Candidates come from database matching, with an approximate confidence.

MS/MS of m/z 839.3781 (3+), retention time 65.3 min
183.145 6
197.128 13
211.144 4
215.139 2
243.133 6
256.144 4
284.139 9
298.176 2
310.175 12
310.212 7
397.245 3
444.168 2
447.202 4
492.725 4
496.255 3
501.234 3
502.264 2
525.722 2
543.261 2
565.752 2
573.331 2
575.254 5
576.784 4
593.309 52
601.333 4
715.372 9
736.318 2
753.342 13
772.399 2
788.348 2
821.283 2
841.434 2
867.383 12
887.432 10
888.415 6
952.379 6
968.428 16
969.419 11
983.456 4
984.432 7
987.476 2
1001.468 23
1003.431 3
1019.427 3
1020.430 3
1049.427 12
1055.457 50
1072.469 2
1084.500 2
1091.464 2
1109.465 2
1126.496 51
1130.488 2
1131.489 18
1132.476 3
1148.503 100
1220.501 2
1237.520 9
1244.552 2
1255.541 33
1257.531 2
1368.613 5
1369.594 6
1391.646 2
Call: VPISGFNGDNM(+15.99)LEASTNC(+57.02)PWYK
Match probability: 0.99
Modifications: oxidation on M11 and carbamidomethylation on C18
Chemical formula: C110H162N28O36S2
Monoisotopic mass: 2515.1148 Da
Error: -0.9 ppm
Matched intensity: 83%
Cleavages seen: 18 of 21
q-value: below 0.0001
Protein: Elongation factor 1-alpha (TEF, Q09069)
Protein positions: 190-211
Organism: Sordaria macrospora
Precursor neutral mass: 2515.112 Da
Order not shown by the fragments: V1-P2, G5-F6, Y21-K22
Explained peaks: 1148.503 b11; 593.309 y4; 1126.496 y9; 1055.457 y8; 1255.541 y10; 1001.468 b10; 1131.489 b11-NH3; 968.428 y7; 197.128 b2; 753.342 y5; 310.175 y2; 867.383 y6; 887.432 b9; 715.372 b7; 1237.520 y10-H2O; 284.139 int. PW; 984.432 b10-NH3; 310.212 b3; 243.133 int. LE; 1368.613 y11; 211.144 int. PI; 601.333 b6; 447.202 int. PWY; 983.456 b10-H2O; 256.144 int. PW-CO; 496.255 y3; 397.245 b4; 1084.500 b11-CH4SO; 1130.488 b11-H2O; 502.264 int. PISGF; 772.399 b8; 215.139 int. LE-CO; 298.176 int. PIS; 1244.552 b12-NH3; 444.168 int. C(+57.02)PW; 736.318 y5-NH3; 1109.465 y9-NH3

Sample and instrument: Sample organism: Sordaria macrospora. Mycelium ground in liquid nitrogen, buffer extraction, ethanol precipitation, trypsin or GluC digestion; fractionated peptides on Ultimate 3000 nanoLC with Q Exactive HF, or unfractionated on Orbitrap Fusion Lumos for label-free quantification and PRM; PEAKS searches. The sample: strain: R19027 (wild type); genotype: wild type; genome: PRJNA391581; material: mycelium; time: 7 days; medium: BMM liquid medium; method: trypsin digestion, pH 8. Enzyme: trypsin.